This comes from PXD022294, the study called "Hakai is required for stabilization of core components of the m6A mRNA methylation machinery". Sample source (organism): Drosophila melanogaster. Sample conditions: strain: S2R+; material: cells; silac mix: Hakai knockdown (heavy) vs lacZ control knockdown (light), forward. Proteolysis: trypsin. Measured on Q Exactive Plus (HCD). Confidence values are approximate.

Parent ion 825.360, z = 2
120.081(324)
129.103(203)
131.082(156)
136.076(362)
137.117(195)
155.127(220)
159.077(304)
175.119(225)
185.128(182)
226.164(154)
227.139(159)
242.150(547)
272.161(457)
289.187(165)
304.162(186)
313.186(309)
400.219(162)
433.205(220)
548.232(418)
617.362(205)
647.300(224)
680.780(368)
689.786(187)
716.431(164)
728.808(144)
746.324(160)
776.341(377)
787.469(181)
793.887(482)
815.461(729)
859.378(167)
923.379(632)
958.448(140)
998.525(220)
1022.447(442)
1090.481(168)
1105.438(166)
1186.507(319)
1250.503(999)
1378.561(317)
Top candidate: SALQC[+125.0477]VM[+15.9949]EVDEER (0.99)
Molecular formula: C66H108N18O27S2; Protein match: ATP-binding cassette sub-family F member 2 (Dmel\CG9281, Q9VXR5); Position in protein: 145-157
Peak annotations:
175.12: y(1) +R
304.16: y(2) +E
433.21: y(3) +E
548.23: y(4) +D
647.30: y(5) +V
776.34: y(6) +E
923.38: y(7) +M[+15.9949]
1022.45: y(8) +V
1250.50: y(9) +C[+125.0477]
1378.56: y(10) +Q
689.79: y(10)++
746.32: y(11)++ +L
159.08: b(2) +SA
272.16: b(3) +L
400.22: b(4) +Q
859.38: y(7)-CH4SO
958.45: y(8)-CH4SO
1186.51: y(9)-CH4SO
680.78: y(10)-H2O++
131.08: a(2)
185.13: AL internal
242.15: LQ internal
313.19: ALQ internal